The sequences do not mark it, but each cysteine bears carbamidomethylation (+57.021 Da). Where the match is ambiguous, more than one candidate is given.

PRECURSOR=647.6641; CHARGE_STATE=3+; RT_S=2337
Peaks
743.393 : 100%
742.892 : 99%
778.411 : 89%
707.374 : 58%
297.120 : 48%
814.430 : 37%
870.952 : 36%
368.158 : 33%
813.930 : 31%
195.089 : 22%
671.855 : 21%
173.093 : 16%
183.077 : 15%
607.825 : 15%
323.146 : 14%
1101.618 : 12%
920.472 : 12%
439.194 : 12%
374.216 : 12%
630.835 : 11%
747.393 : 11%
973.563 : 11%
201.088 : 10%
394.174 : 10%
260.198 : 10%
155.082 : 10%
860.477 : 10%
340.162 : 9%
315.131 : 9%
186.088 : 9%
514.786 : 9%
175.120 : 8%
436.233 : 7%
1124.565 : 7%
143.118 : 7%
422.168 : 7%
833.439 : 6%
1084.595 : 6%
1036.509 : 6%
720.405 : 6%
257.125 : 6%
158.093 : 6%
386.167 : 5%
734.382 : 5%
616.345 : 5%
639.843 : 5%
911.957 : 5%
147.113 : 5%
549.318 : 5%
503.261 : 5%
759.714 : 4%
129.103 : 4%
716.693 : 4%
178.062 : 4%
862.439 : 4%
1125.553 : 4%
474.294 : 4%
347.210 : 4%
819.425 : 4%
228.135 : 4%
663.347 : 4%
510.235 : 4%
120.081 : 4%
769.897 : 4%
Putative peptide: EANAAAAQWRQQLEAQR (firm)
Chemical formula: C81H129N29O27; Calculated monoisotopic mass: 1939.9613 Da; Explained intensity: 74%; Bond coverage: 12 of 16; Protein match: Homer protein homolog 3 (HOMER3, Q9NSC5); Residues: 205-221; Order not shown by the fragments: E1-A2, R10-Q12, A15-Q16
Assignments: y1-NH3+ (158.093), a2+ (173.093), y1+ (175.120), b2-H2O+ (183.077), internal-AN (186.088), b2+ (201.088), internal-QQ (257.125), b3-H2O+ (297.120), b3+ (315.131), b4-H2O+ (368.158), y3+ (374.216), b4+ (386.167), b5-H2O+ (439.194), y4+ (503.261), b6-H2O+ (510.235), y8++ (514.786), y9++ (607.825), y5+ (616.345), y10-NH3++ (663.347), y10++ (671.855), y11++ (707.374), y12-NH3++ (734.382), y12++ (742.892), y12++ iso1 (743.393), y13-NH3++ (769.897), y13++ (778.411), y14++ (813.930), y14++ iso1 (814.430), y15-NH3++ (862.439), y15++ (870.952)
Likely interfering peptide: GLGFSSEQQLTK, 2+, precursor 647.84. Ions: y1+ (147.113), b3+ (228.135), y7+ (833.439), y8+ (920.472), y10+ (1124.565)

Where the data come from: The sample comes from Homo sapiens. Protease for the digest: trypsin. Dissociation method: HCD.